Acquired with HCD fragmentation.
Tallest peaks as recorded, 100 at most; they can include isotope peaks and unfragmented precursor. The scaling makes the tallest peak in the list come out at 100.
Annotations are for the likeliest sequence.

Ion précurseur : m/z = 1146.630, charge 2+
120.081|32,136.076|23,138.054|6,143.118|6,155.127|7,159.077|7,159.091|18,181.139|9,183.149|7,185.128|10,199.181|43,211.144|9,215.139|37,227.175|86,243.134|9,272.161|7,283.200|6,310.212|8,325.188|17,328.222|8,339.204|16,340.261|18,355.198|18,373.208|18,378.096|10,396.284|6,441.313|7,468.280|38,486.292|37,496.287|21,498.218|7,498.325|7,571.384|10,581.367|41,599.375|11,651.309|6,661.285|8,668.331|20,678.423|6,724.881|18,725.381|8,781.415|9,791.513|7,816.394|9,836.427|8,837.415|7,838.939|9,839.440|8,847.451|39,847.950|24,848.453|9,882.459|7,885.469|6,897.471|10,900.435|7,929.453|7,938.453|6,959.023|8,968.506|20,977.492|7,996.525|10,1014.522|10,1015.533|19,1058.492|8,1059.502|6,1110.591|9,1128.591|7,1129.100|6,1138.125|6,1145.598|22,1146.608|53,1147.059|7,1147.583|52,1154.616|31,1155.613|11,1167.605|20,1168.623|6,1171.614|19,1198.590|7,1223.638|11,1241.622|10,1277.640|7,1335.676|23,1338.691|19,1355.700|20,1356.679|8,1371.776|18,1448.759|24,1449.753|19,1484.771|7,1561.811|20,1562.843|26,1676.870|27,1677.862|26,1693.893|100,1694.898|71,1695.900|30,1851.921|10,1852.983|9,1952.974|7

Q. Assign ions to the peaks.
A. 120.081 [immonium F], 159.077 [internal-TG], 183.149 [internal-PL-CO], 199.181 [a2], 211.144 [internal-PL], 215.139 [internal-LT], 227.175 [b2], 243.134 [internal-LE], 272.161 [internal-LTG], 310.212 [internal-LLT-H2O], 328.222 [internal-LLT], 339.204 [internal-PLQ], 340.261 [b3], 373.208 [internal-LTGT], 441.313 [b4], 496.287 [y4], 498.325 [b5], 571.384 [a6], 581.367 [b6-H2O], 599.375 [b6], 678.423 [b7-H2O], 791.513 [b8-H2O], 838.939 [y14-NH3++], 839.440 [y14-NH3++ isotope], 847.451 [y14++], 847.950 [y14++ isotope], 848.453 [y14++ 2nd isotope], 885.469 [y7], 959.023 [b17-NH3++], 968.506 [y17-NH3++], 996.525 [y8-H2O], 1014.522 [y8], 1015.533 [b18-NH3++], 1110.591 [y9-NH3], 1138.125 [parent-NH3++], 1223.638 [y10-H2O], 1338.691 [y11-NH3], 1355.700 [y11], 1676.870 [y14-NH3], 1677.862 [y14-NH3 isotope], 1693.893 [y14], 1694.898 [y14 isotope], 1695.900 [y14 2nd isotope], 1952.974 [y17]

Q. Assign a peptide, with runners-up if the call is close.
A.
* LLLTGTPLQNNLEELFHLLN (confidence 99%)

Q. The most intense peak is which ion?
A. m/z 1693.893 is identified as y14, representing the last 14 residues (PLQNNLEELFHLLN), charge 1+.